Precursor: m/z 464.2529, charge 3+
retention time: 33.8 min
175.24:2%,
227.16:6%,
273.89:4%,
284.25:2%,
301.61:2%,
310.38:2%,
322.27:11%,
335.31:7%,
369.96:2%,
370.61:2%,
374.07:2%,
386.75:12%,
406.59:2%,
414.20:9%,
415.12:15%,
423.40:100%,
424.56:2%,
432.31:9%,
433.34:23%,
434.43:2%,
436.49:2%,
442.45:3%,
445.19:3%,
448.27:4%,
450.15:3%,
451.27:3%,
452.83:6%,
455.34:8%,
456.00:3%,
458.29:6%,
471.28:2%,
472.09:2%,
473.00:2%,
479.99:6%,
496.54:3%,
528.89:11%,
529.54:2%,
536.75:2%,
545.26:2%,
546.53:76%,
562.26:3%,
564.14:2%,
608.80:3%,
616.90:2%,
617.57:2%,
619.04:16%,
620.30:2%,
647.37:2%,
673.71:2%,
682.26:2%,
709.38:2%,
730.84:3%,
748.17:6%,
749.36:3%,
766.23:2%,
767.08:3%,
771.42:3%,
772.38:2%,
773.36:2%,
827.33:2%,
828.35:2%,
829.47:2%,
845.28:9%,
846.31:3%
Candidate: [TMTpro]-QLPEGNIC[Carbamidomethyl]R
Confidence: firm, 99%
PTMs: a TMTpro tag on the N-terminus and carbamidomethylation on C8 | Molecular formula: C52[13C]7H100N16[15N]2O18S | Calculated monoisotopic mass: 1389.7359 Da | Precursor mass error: +0.7 ppm | Matched intensity: 71% | Cleavages seen: 8 of 8 | Protein match: Serine hydrolase BPHL (Bphl, Q8R164) | Protein positions: 218-226 | Order not fixed by the main ion series: none
Peak labels: 175.24 y1; 335.31 y2; 448.27 y3; 562.26 y4; 619.04 y5; 310.38 y5^2+; 845.28 y7; 423.40 y7^2+; 479.99 y8^2+; 433.34 b1; 546.53 b2; 322.27 b3^2+; 386.75 b4^2+; 829.47 b5; 415.12 b5^2+; 528.89 b7^2+; 414.20 y7-18^2+; 434.43 b1 isotope; 846.31 y7 isotope

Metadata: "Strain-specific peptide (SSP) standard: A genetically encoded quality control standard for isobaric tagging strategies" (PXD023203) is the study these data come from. Sample species: Mus musculus. Digestion: trypsin. The instrument in this experiment was Orbitrap Eclipse; ions were fragmented by CID. Expect fragment mass errors of up to 0.5 m/z.